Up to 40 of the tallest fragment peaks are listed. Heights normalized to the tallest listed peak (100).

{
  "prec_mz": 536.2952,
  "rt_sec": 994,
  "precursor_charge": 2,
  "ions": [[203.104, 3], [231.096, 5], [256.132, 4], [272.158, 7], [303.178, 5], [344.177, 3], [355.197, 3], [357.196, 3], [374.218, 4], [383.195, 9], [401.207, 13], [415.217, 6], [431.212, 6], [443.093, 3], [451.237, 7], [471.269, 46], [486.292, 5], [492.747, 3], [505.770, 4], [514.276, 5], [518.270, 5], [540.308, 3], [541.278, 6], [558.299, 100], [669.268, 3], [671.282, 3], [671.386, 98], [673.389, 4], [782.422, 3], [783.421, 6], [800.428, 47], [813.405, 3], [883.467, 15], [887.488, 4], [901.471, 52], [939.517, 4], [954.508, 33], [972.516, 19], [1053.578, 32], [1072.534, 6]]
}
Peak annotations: y(2) +QR 303.178; y(3) +A 374.218; y(4) +P 471.269; y(5) +S 558.299; y(6) +I 671.386; y(7) +E 800.428; y(8) +T 901.471; y(8)²⁺ 451.237; y(9) +A 972.516; b(3) +VAT 272.158; b(4) +E 401.207; y(5)-NH3 541.278; y(7)-H2O 782.422; y(8)-H2O 883.467; y(9)-H2O 954.508; b(4)-H2O 383.195; int(TE-CO) 203.104; int(TE) 231.096; int(SPA) 256.132; int(ATEI) 415.217; int(TEIS) 431.212
Peptide call: VATEISPAQR
Posterior probability: 99%
Competing matches: none in contention
Modifications: none
Elemental formula: C45H78N14O16
Precursor error: +3.6 ppm
Cleavages seen: 8 of 9
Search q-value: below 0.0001
Observed mass: 1070.576 Da

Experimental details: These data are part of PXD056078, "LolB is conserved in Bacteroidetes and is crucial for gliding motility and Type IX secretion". The sample was obtained from Flavobacterium johnsoniae. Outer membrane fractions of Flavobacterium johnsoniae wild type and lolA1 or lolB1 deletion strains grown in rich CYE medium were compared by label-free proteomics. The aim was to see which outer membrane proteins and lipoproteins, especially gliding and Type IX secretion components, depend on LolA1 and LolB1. Digestion was done with trypsin. The mass spectrometer used for acquisition was timsTOF Pro.